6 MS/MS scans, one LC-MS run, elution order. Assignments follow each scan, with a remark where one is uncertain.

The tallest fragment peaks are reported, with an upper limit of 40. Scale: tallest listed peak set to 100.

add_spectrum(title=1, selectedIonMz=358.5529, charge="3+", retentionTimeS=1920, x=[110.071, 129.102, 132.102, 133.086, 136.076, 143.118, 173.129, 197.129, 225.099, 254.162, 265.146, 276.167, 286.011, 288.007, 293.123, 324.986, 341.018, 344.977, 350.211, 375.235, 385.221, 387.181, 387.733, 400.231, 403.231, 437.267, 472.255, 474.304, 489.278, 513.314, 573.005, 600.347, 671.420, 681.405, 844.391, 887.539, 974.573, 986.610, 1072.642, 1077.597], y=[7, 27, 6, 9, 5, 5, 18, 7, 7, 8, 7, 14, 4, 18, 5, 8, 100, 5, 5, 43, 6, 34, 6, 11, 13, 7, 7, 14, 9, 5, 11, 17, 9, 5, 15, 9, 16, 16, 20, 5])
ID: SLRDKVTRV (confidence 0.95)
Molecular formula: C45H84N16O14
Neutral mass: 1072.637 Da
Fragment annotation:
m/z 173.129: a(2)
m/z 350.211: b(6) 2+
m/z 375.235: y(3)
m/z 385.221: LRD internal
m/z 400.231: RDK internal
m/z 437.267: y(7) 2+
m/z 472.255: b(4)
m/z 474.304: y(4)
m/z 513.314: LRDK internal
m/z 600.347: b(5)
m/z 681.405: b(6)-H2O
m/z 986.610: y(8)

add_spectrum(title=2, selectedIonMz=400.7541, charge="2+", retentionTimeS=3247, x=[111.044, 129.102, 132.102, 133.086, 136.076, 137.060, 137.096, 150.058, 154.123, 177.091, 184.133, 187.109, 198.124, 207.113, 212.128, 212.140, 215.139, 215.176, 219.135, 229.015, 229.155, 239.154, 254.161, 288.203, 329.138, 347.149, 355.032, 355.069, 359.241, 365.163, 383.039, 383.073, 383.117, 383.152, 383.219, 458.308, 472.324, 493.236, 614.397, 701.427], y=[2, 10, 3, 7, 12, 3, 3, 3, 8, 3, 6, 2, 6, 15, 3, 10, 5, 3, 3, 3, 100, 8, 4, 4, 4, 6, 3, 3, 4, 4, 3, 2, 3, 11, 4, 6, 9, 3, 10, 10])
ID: VSGVVARL (confidence 0.90)
Molecular formula: C35H65N11O10
Neutral mass: 799.494 Da
Fragment annotation:
m/z 132.102: y(1)
m/z 187.109: b(2)
m/z 288.203: y(2)
m/z 359.241: y(3)
m/z 458.308: y(4)
m/z 614.397: y(6)
m/z 701.427: y(7)

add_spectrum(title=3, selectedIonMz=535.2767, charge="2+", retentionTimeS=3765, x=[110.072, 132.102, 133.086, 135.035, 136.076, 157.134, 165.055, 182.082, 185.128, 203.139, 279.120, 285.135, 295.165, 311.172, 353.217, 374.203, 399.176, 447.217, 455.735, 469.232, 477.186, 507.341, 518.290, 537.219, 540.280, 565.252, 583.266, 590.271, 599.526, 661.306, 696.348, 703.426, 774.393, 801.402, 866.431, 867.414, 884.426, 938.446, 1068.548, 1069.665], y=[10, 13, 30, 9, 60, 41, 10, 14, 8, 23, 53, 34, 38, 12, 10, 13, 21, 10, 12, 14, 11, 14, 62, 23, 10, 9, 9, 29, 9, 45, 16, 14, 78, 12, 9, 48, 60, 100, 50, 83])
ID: FHNPSIGNAI (confidence 0.95)
Molecular formula: C48H72N14O14
Neutral mass: 1068.539 Da
Fragment annotation:
m/z 110.072: immonium H
m/z 132.102: y(1)
m/z 185.128: y(2)-H2O
m/z 203.139: y(2)
m/z 285.135: b(2)
m/z 374.203: y(4)
m/z 399.176: b(3)
m/z 540.280: PSIGNA internal
m/z 565.252: b(5)-H2O
m/z 583.266: b(5)
m/z 696.348: b(6)
m/z 867.414: b(8)
m/z 938.446: b(9)

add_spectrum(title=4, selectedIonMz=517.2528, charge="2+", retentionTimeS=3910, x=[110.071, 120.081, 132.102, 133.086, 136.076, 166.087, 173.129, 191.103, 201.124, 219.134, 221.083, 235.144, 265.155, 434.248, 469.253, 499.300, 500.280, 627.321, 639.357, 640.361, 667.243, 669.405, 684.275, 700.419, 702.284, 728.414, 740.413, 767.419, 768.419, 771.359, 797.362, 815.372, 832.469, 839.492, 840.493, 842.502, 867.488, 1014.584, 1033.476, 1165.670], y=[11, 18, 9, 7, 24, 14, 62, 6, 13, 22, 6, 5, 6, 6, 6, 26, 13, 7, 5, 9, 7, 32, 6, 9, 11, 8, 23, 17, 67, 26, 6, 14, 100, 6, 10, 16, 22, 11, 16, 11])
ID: no confident match
Neutral mass: 1032.491 Da

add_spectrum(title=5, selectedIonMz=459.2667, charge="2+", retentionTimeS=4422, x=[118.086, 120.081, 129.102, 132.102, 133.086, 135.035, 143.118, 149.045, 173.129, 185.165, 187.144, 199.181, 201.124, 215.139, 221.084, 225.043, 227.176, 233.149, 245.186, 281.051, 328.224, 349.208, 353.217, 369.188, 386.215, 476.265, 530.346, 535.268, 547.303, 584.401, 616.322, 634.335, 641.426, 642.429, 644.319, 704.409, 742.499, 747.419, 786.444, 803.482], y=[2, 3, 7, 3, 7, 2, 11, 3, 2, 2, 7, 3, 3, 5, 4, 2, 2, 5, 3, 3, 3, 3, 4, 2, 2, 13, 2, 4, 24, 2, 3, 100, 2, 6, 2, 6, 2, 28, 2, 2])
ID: GLISAARMV (confidence 0.95)
Molecular formula: C39H72N12O11S
Neutral mass: 916.519 Da
Fragment annotation:
m/z 118.086: y(1)
m/z 143.118: a(2)
m/z 173.129: IS-CO internal
m/z 199.181: LI-CO internal
m/z 201.124: IS internal
m/z 227.176: LI internal
m/z 353.217: b(4)-H2O
m/z 386.215: SAAR internal
m/z 476.265: y(4)
m/z 547.303: y(5)
m/z 616.322: y(6)-H2O
m/z 634.335: y(6)
m/z 747.419: y(7)

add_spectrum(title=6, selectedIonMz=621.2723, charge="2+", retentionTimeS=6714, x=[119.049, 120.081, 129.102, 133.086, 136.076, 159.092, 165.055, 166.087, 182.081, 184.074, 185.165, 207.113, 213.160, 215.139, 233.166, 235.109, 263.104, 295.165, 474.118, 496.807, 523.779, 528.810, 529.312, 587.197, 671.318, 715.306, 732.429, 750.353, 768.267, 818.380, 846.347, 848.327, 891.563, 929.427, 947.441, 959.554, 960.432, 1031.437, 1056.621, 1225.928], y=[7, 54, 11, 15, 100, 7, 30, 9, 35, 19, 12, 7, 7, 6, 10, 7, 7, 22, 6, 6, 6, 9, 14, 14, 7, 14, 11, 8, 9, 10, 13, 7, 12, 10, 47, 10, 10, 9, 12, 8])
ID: no confident match
Neutral mass: 1240.530 Da

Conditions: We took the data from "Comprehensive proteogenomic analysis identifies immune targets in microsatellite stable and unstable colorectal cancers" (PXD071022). The sample derives from Homo sapiens. No protease was added before measurement. Mass spectrometer: Orbitrap Ascend.